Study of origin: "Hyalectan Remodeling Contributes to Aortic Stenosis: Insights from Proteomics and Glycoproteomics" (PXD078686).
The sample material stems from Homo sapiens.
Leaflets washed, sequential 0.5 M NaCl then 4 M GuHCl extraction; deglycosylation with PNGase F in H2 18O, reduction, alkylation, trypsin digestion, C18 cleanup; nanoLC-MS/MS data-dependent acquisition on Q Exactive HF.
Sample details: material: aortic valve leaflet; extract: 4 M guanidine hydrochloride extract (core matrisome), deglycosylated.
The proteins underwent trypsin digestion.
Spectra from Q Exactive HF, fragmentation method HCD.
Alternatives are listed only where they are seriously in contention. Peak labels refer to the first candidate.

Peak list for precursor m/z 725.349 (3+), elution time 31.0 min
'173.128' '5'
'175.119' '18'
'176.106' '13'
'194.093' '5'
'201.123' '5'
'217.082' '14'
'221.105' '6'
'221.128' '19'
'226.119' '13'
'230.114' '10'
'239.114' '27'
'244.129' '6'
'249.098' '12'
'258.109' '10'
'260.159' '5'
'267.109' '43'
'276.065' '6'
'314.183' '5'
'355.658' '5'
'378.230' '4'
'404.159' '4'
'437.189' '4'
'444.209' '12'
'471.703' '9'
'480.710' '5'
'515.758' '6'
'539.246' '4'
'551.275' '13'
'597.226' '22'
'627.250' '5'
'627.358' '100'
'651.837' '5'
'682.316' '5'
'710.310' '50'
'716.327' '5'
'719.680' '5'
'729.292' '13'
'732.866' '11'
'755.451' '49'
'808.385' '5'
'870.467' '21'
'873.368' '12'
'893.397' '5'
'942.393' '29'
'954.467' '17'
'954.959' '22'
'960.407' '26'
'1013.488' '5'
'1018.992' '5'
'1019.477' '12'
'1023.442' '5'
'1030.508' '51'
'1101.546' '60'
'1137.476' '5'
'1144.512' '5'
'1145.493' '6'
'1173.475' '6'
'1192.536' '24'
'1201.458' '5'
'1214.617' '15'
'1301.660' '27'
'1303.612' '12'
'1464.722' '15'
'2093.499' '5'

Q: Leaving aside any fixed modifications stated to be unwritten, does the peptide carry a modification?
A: Affirmative: carbamidomethylation on C11.

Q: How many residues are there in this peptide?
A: Length: 18 residues.

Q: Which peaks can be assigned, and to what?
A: 175.119 = y1; 627.358 = y5; 314.183 = y5²⁺; 755.451 = y6; 378.230 = y6²⁺; 870.467 = y7; 1030.508 = y8; 515.758 = y8²⁺; 1101.546 = y9; 551.275 = y9²⁺; 1214.617 = y10; 1301.660 = y11; 1464.722 = y12; 732.866 = y12²⁺; 954.467 = y16²⁺; 1018.992 = y17²⁺; 267.109 = b2; 597.226 = b5; 710.310 = b6; 355.658 = b6²⁺; 873.368 = b7; 437.189 = b7²⁺; 960.407 = b8; 480.710 = b8²⁺; 1144.512 = b10; 1013.488 = y8-NH3; 249.098 = b2-H2O; 942.393 = b8-H2O; 471.703 = b8-H2O²⁺; 239.114 = a2; 682.316 = a6; 719.680 = p-NH3³⁺; 173.128 = internal SI-CO; 201.123 = internal SI; 217.082 = internal ES; 226.119 = internal PQ; 244.129 = internal DK; 276.065 = internal C(cam)D; 404.159 = internal C(cam)DK; 444.209 = internal SENL

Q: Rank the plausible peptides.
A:
1. HESENLYSIAC(cam)DKPQQVR, 99%

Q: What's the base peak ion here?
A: At m/z 627.358 the ion is y5, which denotes the last 5 residues (PQQVR), charge 1+.

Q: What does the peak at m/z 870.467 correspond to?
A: The peak at m/z 870.467 is assigned to y7, which represents the last 7 residues (DKPQQVR), charge 1+.

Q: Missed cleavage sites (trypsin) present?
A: There are none.

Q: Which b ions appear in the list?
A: b2, b5, b6, b7, b8 and b10.